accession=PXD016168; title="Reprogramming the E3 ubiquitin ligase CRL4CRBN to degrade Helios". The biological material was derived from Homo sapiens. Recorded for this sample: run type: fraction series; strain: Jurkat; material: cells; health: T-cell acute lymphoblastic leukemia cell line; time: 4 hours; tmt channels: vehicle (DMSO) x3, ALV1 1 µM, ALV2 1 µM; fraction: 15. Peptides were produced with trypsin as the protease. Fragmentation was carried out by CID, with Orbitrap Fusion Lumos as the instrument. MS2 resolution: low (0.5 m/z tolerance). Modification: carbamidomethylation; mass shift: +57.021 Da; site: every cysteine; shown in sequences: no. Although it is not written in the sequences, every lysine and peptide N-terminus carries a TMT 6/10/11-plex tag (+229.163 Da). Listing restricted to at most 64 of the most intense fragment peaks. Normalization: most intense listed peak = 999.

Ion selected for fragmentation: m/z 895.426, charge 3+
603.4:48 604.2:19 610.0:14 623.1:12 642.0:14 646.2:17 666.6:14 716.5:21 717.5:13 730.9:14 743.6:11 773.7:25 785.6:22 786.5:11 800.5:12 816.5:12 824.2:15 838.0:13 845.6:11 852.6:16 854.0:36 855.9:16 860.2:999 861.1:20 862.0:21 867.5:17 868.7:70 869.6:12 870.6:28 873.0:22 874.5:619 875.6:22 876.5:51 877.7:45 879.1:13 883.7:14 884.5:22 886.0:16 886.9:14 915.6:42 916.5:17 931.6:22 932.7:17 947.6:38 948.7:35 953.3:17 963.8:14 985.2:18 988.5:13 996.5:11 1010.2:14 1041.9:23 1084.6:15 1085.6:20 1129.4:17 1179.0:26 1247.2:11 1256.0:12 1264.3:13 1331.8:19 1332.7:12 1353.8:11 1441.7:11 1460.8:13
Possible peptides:
#1 VVM(ox)ALGDYMGASCHACIGGTNVR: medium, 75%
#2 VVMALGDYM(ox)GASCHACIGGTNVR: very low, 25%
The doubt is over which residue is modified.
Protein: Eukaryotic initiation factor 4A-I (EIF4A1, P60842); Position in protein: 119-141
Peak identities (first sequence):
603.4 48 y6
604.2 19 n/a
610.0 14 n/a
623.1 12 n/a
642.0 14 n/a
646.2 17 n/a
666.6 14 n/a
716.5 21 y7
717.5 13 y7 isotope
730.9 14 n/a
743.6 11 n/a
773.7 25 n/a
785.6 22 n/a
786.5 11 n/a
800.5 12 n/a
816.5 12 n/a
824.2 15 n/a
838.0 13 n/a
845.6 11 n/a
852.6 16 n/a
854.0 36 n/a
855.9 16 n/a
860.2 999 n/a
861.1 20 n/a
862.0 21 n/a
867.5 17 n/a
868.7 70 n/a
869.6 12 n/a
870.6 28 n/a
873.0 22 n/a
874.5 619 n/a
875.6 22 n/a
876.5 51 y8
877.7 45 n/a
879.1 13 n/a
883.7 14 n/a
884.5 22 n/a
886.0 16 n/a
886.9 14 n/a
915.6 42 n/a
916.5 17 n/a
931.6 22 b7
932.7 17 n/a
947.6 38 y9
948.7 35 n/a
953.3 17 n/a
963.8 14 n/a
985.2 18 n/a
988.5 13 n/a
996.5 11 n/a
1010.2 14 n/a
1041.9 23 n/a
1084.6 15 n/a
1085.6 20 n/a
1129.4 17 n/a
1179.0 26 n/a
1247.2 11 n/a
1256.0 12 n/a
1264.3 13 n/a
1331.8 19 n/a
1332.7 12 n/a
1353.8 11 n/a
1441.7 11 n/a
1460.8 13 n/a